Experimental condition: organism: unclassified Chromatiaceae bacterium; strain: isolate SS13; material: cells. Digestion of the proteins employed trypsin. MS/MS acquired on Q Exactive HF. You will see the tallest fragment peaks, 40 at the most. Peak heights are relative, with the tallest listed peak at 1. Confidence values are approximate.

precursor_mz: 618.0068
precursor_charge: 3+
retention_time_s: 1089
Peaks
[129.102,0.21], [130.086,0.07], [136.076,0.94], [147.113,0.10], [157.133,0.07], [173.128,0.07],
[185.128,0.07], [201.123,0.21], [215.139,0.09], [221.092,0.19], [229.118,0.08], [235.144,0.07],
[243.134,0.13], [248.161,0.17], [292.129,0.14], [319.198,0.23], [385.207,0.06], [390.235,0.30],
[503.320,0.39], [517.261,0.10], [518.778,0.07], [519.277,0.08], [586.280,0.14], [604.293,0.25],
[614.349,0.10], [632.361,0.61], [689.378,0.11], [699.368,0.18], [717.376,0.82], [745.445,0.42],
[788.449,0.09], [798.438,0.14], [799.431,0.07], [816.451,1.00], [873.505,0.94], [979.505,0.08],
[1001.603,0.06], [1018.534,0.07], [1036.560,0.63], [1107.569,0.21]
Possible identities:
1. KSTAESIVYGALEIAATK (confidence 50%)
2. KSTAESIVYGALELAATK (confidence 50%)
Observed mass: 1850.999 Da
Fragment ions, taking the likeliest candidate: y1-H2O (129.10), y1-NH3 (130.09), imm(Y) (136.08), y1 (147.11), int. AL-CO (157.13), int. SI-CO (173.13), int. AL (185.13), int. SI (201.12), int. LE-CO (215.14), int. YG (221.09), int. LE (243.13), y2 (248.16), int. YGA (292.13), y3 (319.20), int. EIAA (385.21), y4 (390.24), y5 (503.32), b5 (517.26), b6-H2O (586.28), b6 (604.29), y6-H2O (614.35), y6 (632.36), a7 (689.38), b7-H2O (699.37), b7 (717.38), y7 (745.45), a8 (788.45), b8-H2O (798.44), b8 (816.45), y9 (873.51), b9 (979.51), y10 (1036.56), b11 (1107.57)